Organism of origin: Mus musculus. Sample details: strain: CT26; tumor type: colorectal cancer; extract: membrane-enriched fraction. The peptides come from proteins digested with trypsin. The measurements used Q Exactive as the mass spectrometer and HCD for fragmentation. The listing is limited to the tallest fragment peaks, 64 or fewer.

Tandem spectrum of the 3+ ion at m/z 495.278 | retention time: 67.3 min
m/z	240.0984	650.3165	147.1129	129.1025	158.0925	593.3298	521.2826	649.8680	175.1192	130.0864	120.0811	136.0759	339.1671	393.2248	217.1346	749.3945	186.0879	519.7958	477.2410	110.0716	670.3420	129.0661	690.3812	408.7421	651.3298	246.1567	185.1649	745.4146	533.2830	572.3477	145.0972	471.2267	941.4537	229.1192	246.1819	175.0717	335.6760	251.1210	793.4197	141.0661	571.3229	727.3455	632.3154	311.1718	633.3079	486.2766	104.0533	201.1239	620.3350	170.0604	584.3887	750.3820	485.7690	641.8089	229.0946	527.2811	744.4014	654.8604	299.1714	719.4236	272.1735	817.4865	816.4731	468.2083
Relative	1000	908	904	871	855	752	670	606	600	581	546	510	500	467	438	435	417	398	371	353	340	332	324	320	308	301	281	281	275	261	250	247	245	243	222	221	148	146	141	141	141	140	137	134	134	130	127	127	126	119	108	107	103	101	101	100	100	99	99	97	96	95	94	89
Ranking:
* NALFHRPSFPAVK - near certain
Calculated mass: 1482.8096 Da
Explained intensity: 33%
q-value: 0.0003
Taxon: Mus musculus
Neutral mass: 1482.812 Da
Residues the ladder does not order: N1-A2, H5-A11
Peak labels: 110.0716 [immonium H]; 120.0811 [immonium F]; 129.1025 [y1-18]; 130.0864 [y1-17]; 147.1129 [y1]; 158.0925 [a2]; 186.0879 [b2]; 246.1819 [y2]; 299.1714 [b3]; 519.7958 [y9(2+)]; 593.3298 [y10(2+)]; 649.8680 [y11(2+)]